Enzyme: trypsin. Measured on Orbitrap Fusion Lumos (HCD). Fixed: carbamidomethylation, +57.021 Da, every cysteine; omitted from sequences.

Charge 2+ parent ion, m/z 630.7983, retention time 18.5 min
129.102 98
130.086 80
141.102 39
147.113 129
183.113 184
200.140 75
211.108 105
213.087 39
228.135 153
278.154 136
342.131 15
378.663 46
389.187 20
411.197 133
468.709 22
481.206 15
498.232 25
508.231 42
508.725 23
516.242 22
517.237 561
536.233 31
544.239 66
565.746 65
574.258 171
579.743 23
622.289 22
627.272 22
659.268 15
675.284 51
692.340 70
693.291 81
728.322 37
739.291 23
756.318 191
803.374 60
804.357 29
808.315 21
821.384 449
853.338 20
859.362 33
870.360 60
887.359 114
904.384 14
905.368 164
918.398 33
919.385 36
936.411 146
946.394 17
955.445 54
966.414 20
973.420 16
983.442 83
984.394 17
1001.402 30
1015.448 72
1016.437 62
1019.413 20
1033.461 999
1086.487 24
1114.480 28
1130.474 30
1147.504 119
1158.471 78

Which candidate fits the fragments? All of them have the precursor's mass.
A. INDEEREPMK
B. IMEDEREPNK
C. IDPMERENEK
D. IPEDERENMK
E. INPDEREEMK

Option: E; peptide: INPDEREEMK.

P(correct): 99%
Identified fragments: y1-H2O (129.102), y1-NH3 (130.086), y1 (147.113), a2 (200.140), b2-NH3 (211.108), int. PD (213.087), b2 (228.135), y2 (278.154), int. PDE (342.131), y3-H2O (389.187), y6 2+ (411.197), y7 2+ (468.709), int. PDER (498.232), y8-H2O 2+ (508.231), y8-NH3 2+ (508.725), y8 2+ (517.237), y4 (536.233), int. EREE (544.239), y9-NH3 2+ (565.746), y9 2+ (574.258), precursor-NH3 2+ (622.289), int. PDERE (627.272), y5 (692.340), int. PDEREE (756.318), y6-H2O (803.374), y6-NH3 (804.357), y6 (821.384), y7-H2O (918.398), y7-NH3 (919.385), y7 (936.411), a8 (955.445), b8-NH3 (966.414), b8 (983.442), y8-H2O (1015.448), y8-NH3 (1016.437), y8 (1033.461), a9 (1086.487), b9 (1114.480), y9-NH3 (1130.474), y9 (1147.504)